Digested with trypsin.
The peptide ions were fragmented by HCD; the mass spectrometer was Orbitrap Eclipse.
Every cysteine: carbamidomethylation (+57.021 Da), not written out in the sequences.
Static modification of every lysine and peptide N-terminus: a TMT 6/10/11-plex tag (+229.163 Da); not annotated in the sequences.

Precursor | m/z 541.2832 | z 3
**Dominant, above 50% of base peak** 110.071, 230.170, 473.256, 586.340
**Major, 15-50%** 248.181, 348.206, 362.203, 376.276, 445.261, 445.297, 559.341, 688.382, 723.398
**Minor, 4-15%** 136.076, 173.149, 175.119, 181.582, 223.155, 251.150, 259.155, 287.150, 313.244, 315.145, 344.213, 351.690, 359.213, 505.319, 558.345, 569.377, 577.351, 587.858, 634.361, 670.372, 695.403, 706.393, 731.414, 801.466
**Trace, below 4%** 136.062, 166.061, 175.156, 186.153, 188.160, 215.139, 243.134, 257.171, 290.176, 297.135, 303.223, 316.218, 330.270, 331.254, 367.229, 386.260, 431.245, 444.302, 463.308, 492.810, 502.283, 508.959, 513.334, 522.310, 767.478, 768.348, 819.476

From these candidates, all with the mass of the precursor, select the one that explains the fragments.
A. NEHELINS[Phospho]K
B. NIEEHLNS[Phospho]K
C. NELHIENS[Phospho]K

NELHIENS[Phospho]K, option C.

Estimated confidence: 0.99
Ion assignments: 110.071 imm. H, 215.139 internal EL-CO, 223.155 y2-H3PO4++, 230.170 intact tag, 243.134 internal EL, 251.150 internal LH, 316.218 a1+, 344.213 b1+, 362.203 b4++, 376.276 y1+, 445.261 a2+, 445.297 y2-H3PO4+, 473.256 b2+, 558.345 a3+, 559.341 y3-H3PO4+, 586.340 b3+, 688.382 y4-H3PO4+, 695.403 a4+, 723.398 b4+, 768.348 y4-H2O+, 801.466 y5-H3PO4+